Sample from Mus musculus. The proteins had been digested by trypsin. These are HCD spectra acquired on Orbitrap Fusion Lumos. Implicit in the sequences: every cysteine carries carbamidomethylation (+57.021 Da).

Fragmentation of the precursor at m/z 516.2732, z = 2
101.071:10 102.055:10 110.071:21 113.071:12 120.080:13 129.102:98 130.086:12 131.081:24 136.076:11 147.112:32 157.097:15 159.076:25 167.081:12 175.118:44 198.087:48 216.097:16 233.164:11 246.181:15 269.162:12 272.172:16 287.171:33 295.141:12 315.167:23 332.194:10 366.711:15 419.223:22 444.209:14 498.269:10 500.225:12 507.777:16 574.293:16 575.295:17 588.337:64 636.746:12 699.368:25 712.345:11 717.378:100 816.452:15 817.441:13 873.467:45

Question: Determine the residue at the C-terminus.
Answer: K (lysine).

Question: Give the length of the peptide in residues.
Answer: Its length is 11 residues.

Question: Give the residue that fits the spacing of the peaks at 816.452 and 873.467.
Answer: It works out to 57.015, which fits glycine (G) (residue mass 57.021).

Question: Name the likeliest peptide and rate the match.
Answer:
- ASGVEGADVVK - secure, 99%

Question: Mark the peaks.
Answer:
y7	717.378
y1-H2O	129.102
y6	588.337
b3-H2O	198.087
y9	873.467
a4	287.171
y1	147.112
y7-H2O	699.368
b2	159.076
a2	131.081
b4	315.167
b3	216.097
internal GV	157.097
y2	246.181
y8	816.452
b5	444.209
y1-NH3	130.086
E immonium	102.055

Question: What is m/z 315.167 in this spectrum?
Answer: m/z 315.167 is assigned as b4, that is, the first 4 residues (ASGV), charge 1+.

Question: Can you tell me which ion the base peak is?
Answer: You are looking at y7 at m/z 717.378, which corresponds to the last 7 residues (EGADVVK), charge 1+.

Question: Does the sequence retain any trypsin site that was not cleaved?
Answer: There are none.

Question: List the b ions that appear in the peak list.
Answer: b2, b3, b4 and b5.